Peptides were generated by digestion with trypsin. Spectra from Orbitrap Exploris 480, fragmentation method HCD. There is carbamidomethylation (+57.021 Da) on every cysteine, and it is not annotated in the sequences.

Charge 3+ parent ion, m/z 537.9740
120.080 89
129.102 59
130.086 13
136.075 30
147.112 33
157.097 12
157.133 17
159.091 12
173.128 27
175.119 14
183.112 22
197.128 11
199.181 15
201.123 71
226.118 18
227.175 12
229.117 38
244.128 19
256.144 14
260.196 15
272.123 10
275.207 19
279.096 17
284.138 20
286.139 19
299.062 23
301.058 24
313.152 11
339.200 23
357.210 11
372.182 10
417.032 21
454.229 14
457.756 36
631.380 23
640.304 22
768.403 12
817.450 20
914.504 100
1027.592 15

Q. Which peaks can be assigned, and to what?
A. y1 = 147.112; y2 = 275.207; y5 = 631.380; y6 = 817.450; y7 = 914.504; y7^2+ = 457.756; y8 = 1027.592; b2 = 229.117; b3 = 286.139; y1-H2O = 129.102; y1-NH3 = 130.086; b5-H2O = 454.229; a2 = 201.123; internal GV = 157.097; internal LL-CO = 199.181; internal LL = 227.175; internal DK = 244.128; internal PW-CO = 256.144; internal DGV = 272.123; internal PW = 284.138; internal GVSL = 357.210; internal PWLQD = 640.304; internal PWLQDK = 768.403; immonium W = 159.091

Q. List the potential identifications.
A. LDGVSLLPWLQDKK
Assignment confidence: 0.99
Close rivals: none found

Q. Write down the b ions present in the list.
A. b2 and b3.

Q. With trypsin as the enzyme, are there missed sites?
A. 1, located after K13.